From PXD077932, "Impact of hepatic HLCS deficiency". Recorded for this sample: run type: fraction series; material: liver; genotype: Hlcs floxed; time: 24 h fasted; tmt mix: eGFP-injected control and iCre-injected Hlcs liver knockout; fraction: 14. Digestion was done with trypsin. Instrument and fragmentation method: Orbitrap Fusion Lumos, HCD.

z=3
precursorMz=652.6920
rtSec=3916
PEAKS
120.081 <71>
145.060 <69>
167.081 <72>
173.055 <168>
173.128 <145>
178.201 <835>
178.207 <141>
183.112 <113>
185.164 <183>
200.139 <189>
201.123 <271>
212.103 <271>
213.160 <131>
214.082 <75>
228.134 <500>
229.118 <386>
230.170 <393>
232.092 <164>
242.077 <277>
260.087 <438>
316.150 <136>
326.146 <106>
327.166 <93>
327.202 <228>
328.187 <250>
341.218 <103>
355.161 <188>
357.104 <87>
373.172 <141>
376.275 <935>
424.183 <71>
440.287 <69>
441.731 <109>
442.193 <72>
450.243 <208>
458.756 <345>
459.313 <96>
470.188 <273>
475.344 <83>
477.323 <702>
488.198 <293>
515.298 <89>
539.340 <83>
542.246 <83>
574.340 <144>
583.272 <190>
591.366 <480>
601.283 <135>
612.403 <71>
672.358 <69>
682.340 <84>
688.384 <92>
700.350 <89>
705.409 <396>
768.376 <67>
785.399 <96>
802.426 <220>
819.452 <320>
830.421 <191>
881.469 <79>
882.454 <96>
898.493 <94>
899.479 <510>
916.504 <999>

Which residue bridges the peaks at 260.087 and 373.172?
Observed 113.085, residue mass 113.084, matched to leucine or isoleucine (L/I).

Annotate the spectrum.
{"y1": 376.275, "y2": 477.323, "y3": 591.366, "y4": 705.409, "y5": 819.452, "y6": 916.504, "y6^2+": 458.756, "y7^2+": 515.298, "b2": 173.055, "b3": 260.087, "b4": 373.172, "b5": 488.198, "b6": 601.283, "b7": 700.350, "y2-H2O": 459.313, "y3-NH3": 574.340, "y4-NH3": 688.384, "y5-NH3": 802.426, "y6-H2O": 898.493, "y6-NH3": 899.479, "y6-NH3^2+": 450.243, "b3-H2O": 242.077, "b4-H2O": 355.161, "b5-H2O": 470.188, "b6-H2O": 583.272, "b7-H2O": 682.340, "a2": 145.060, "a3": 232.092, "a7": 672.358, "internal-SI-CO": 173.128, "internal-SI-H2O": 183.112, "internal-LV-CO": 185.164, "internal-IN-CO": 200.139, "internal-SI": 201.123, "internal-PN": 212.103, "internal-LV": 213.160, "internal-IN": 228.134, "internal-ID": 229.118, "internal-SID": 316.150, "internal-PNN": 326.146, "internal-VIN": 327.202, "internal-DLV": 328.187, "internal-INL": 341.218, "internal-LVIN": 440.287, "cleaved tag": 230.170}

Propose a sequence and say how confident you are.
DGSIDLVINLPNNNTK(tmt)
Conf.: firm

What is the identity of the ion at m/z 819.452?
m/z 819.452 is due to y5, that is, the last 5 residues (NNNTK), charge 1+.

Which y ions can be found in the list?
y1, y2, y3, y4, y5, y6 and y7.